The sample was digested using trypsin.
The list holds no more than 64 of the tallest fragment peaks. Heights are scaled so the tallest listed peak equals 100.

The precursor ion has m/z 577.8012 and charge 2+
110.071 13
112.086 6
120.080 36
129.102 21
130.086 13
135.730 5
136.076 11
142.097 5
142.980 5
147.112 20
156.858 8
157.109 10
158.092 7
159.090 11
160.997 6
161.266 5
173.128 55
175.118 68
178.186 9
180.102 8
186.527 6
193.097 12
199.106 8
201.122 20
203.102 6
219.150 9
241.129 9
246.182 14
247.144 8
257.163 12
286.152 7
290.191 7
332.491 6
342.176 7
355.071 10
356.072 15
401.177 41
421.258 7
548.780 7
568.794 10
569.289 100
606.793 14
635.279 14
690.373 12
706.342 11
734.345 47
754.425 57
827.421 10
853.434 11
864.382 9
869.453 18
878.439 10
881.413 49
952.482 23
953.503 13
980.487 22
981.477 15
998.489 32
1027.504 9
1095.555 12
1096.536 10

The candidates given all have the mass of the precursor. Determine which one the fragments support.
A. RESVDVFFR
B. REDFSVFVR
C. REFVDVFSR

Best fit: B

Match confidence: 99%
Fragment ions: R-NH3 immonium at 112.086; F immonium at 120.080; y1-H2O at 157.109; y1-NH3 at 158.092; y1 at 175.118; internal VF-CO at 219.150; internal VF at 247.144; y2-NH3 at 257.163; b2 at 286.152; b3 at 401.177; y3 at 421.258; prec-H2O^2 at 568.794; prec-NH3^2 at 569.289; b5 at 635.279; b6 at 734.345; y6 at 754.425; b7-NH3 at 864.382; y7 at 869.453; b7 at 881.413; b8 at 980.487; y8-NH3 at 981.477; y8 at 998.489